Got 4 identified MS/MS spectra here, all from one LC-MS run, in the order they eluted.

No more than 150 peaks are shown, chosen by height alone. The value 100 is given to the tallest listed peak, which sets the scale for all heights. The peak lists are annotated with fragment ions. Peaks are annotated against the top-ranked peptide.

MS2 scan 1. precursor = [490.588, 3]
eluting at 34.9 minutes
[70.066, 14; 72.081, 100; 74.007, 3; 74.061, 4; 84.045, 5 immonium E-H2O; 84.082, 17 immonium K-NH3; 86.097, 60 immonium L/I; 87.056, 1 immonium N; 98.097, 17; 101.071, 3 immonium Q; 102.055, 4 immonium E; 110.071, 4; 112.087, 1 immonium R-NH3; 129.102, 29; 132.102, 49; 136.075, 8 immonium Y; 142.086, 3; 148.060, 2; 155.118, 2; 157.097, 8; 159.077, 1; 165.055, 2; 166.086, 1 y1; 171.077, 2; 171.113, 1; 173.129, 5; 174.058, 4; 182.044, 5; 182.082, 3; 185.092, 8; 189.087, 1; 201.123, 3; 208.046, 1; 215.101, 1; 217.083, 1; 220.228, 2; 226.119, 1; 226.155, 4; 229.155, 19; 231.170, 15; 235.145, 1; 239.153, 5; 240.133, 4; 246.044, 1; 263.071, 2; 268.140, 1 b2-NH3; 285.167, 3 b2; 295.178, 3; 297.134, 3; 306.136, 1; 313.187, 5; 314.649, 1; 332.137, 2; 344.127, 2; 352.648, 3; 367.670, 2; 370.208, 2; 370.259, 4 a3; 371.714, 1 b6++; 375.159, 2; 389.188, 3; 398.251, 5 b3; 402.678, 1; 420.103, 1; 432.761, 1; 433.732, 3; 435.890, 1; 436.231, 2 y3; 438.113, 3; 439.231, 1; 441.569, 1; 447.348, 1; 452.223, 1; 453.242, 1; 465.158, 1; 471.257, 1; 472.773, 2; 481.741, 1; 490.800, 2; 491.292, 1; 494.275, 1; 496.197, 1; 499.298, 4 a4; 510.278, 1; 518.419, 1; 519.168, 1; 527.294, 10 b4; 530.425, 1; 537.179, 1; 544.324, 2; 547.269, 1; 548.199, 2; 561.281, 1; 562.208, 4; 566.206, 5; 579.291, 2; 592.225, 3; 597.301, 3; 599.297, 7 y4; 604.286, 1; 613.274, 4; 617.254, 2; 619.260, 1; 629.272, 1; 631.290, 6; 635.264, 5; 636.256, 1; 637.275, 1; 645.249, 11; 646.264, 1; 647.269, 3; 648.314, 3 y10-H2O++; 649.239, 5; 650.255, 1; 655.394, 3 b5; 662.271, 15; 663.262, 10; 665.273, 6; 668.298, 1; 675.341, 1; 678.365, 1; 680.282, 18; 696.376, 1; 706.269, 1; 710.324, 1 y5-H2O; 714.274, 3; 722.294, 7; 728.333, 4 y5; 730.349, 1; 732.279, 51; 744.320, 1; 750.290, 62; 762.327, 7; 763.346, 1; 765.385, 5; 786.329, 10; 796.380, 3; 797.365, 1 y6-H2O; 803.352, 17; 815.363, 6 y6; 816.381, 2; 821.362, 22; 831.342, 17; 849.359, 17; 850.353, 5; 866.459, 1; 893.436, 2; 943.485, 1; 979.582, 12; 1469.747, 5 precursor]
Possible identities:
#1 RQIEKSEYRNF (prob. 90%)

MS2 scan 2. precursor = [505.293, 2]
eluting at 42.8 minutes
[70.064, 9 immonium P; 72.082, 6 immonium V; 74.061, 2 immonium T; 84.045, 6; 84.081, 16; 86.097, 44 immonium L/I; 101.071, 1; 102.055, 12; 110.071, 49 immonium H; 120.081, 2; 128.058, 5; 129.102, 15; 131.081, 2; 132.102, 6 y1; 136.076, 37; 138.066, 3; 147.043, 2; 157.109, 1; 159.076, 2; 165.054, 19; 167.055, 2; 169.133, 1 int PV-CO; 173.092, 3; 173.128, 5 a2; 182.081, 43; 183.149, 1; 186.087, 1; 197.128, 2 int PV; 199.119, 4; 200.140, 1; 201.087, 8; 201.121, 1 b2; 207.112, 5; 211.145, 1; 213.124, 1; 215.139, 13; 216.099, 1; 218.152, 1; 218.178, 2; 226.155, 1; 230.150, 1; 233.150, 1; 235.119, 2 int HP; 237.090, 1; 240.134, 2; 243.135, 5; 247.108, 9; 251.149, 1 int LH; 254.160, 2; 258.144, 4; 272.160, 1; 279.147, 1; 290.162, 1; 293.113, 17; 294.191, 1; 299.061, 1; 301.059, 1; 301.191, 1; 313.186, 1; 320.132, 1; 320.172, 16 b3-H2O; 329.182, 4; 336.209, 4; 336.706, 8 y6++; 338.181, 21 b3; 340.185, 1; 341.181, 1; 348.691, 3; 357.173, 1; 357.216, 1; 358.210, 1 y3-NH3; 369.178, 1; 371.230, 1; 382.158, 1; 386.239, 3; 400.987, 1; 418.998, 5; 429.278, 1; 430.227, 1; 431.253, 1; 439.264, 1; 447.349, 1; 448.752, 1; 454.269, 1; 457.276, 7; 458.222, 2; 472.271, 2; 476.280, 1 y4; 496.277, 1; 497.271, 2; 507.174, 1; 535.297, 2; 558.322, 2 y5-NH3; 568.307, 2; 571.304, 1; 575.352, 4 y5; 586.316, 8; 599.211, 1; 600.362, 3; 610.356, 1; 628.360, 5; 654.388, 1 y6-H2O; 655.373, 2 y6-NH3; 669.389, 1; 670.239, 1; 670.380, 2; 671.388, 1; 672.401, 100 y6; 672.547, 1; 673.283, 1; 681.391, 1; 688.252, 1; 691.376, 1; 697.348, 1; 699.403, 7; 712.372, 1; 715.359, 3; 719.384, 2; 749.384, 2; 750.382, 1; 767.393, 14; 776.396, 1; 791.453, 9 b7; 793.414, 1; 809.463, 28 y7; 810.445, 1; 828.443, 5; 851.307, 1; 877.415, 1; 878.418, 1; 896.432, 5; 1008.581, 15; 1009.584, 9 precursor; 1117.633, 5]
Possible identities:
#1 SLHPVTRSL (prob. 99%)

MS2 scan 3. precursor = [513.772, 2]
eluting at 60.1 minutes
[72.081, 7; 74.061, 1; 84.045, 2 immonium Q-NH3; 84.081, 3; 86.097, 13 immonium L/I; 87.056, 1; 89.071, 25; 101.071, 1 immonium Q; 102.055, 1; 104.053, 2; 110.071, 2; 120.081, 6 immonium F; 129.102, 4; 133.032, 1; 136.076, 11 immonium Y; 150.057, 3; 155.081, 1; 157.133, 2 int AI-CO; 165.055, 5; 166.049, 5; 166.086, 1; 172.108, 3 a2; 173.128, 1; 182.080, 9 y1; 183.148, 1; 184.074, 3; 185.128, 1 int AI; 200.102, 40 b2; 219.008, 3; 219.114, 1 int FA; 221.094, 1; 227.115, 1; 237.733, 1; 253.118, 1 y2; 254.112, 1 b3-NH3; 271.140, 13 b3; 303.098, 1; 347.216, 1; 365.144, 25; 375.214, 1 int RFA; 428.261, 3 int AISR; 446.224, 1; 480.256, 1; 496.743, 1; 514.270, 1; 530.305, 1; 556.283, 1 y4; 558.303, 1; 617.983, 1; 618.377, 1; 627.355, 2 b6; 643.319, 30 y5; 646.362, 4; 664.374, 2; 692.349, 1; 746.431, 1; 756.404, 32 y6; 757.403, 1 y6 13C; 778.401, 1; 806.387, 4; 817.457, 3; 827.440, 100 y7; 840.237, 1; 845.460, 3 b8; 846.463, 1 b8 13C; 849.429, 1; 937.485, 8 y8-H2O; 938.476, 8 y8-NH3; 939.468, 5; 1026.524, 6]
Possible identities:
#1 AQAISRFAY (prob. 99%)

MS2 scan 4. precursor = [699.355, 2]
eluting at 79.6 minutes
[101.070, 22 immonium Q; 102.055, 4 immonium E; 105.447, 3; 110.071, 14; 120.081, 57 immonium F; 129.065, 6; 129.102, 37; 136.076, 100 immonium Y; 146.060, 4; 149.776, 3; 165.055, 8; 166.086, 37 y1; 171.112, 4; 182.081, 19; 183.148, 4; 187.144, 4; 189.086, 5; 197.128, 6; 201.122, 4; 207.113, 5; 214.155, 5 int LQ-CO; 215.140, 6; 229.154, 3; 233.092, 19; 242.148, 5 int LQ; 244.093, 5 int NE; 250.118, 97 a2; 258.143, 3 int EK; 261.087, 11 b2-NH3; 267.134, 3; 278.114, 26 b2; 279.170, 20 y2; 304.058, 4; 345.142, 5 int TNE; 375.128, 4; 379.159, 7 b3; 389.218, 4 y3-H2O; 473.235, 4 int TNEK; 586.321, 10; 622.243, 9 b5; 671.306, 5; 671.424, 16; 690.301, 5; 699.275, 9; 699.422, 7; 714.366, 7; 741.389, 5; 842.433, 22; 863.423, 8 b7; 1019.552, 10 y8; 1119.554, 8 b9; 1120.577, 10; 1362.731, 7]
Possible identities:
#1 NYTNEKLQQLF (prob. 99%)

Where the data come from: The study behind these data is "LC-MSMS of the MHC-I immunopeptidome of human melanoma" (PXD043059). Material from Homo sapiens was analysed. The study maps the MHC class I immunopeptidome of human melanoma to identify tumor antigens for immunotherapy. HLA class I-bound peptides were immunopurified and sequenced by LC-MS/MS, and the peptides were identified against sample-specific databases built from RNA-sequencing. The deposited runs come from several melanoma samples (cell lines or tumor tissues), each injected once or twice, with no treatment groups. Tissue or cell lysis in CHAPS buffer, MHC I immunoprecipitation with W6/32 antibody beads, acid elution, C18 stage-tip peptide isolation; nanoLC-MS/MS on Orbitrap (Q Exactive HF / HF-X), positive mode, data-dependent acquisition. Undigested sample; no protease applied.